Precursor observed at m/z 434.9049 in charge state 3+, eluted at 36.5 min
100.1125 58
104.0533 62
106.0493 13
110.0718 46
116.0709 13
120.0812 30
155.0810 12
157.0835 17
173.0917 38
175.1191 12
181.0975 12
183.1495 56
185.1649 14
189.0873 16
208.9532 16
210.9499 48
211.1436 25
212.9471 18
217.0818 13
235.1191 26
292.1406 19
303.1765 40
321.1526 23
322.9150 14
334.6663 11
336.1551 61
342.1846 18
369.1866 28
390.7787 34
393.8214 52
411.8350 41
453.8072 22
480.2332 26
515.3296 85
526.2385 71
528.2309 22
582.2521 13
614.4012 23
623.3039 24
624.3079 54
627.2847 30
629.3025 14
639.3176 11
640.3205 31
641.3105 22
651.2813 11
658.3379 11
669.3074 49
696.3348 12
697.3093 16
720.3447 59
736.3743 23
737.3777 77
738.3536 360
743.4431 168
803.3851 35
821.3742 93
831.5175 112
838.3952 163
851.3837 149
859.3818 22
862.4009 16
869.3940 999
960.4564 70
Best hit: SEAAASTAVVIAGR (highly likely)
Modifications: none | Molecular formula: C54H95N17O20 | Mass error: -0.8 ppm | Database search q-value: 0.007 | Source protein: Antithrombin-III (SERPINC1, P01008) | Residues: 412-425 | Taxon: Homo sapiens | Stretches of unproven order: S1-E2, A3-A8, V10-I11, A12-G13
Fragment assignments: y1 (175.1191); a2 (189.0873); b2 (217.0818); y3 (303.1765); y5 (515.3296); y6 (614.4012)

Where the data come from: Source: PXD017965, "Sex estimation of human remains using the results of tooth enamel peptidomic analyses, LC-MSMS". Sample: Homo sapiens. The sample: material: tooth enamel (archaeological remains). Proteolytic digestion was not part of the sample preparation. Tandem mass spectra were obtained on Q Exactive.